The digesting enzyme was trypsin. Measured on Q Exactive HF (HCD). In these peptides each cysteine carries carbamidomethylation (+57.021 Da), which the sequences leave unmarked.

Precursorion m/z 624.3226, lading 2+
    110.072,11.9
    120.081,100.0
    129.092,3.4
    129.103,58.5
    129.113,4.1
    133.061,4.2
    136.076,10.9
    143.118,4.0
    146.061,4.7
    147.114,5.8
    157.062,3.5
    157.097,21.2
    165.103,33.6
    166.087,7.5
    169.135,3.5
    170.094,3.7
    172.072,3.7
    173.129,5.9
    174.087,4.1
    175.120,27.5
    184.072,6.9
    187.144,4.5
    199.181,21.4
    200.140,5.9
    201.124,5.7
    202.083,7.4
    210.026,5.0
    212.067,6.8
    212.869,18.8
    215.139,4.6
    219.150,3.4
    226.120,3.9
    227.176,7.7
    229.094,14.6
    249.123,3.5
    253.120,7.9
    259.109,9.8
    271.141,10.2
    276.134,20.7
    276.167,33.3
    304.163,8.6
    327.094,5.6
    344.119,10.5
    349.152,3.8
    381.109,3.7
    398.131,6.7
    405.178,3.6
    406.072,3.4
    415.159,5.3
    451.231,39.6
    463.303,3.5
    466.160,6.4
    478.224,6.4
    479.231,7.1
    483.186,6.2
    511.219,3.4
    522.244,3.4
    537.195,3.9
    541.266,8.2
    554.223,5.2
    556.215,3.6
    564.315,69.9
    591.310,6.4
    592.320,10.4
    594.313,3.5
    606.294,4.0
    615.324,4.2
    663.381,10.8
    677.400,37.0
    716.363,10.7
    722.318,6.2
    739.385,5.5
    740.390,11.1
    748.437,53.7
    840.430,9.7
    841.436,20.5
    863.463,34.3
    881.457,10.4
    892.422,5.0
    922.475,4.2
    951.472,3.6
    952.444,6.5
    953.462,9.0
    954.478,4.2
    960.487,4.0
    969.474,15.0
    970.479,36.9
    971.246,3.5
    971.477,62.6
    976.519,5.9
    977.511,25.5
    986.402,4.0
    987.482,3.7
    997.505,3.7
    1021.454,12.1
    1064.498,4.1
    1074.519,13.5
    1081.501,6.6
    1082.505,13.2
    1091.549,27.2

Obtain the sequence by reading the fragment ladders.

The uncharged mass of the precursor at m/z 624.3226 (2+) is 1246.631 Da.

y fragments, read from the C-terminus, starting with one water and one proton (19.018):
y1 175.120: +156.102 = R
y2 304.163: +129.043 = E
y3 451.231: +147.068 = F
y4 564.315: +113.084 = L/I
y5 677.400: +113.085 = L/I
y6 748.437: +71.037 = A
y7 863.463: +115.026 = D
y8 977.511: +114.048 = N
y9 1091.549: +114.038 = N
Last y -> MH+ (whole peptide): 156.09 = possibly R, or G + V

b series | from N-terminus | start H+ (1.007):
b 157.097: +156.090 = possibly R, or G + V
b 271.141: +114.044 = N

Putting the steps together: [156.090]NNDALLFER. This is not a full sequence. L is written for L/I.

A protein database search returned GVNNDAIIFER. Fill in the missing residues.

GV accounts for the 156.090 gap (calc. 156.090).
Its calculated mass is 1246.631 Da, and the precursor gives 1246.631.

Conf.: 0.99
Assigned peaks: 175.120 -> y1, 304.163 -> y2, 451.231 -> y3, 564.315 -> y4, 677.400 -> y5, 748.437 -> y6, 863.463 -> y7, 977.511 -> y8, 1091.549 -> y9, 157.097 -> b2, 271.141 -> b3, 960.487 -> y8-NH3, 1074.519 -> y9-NH3, 483.186 -> b5-NH3, 554.223 -> b6-NH3, 129.103 -> a2, 615.324 -> p-H2O++, 199.181 -> internal-II-CO, 227.176 -> internal-II, 229.094 -> internal-NN, 344.119 -> internal-NND, 415.159 -> internal-NNDA, 120.081 -> immonium F, 129.113 -> immonium R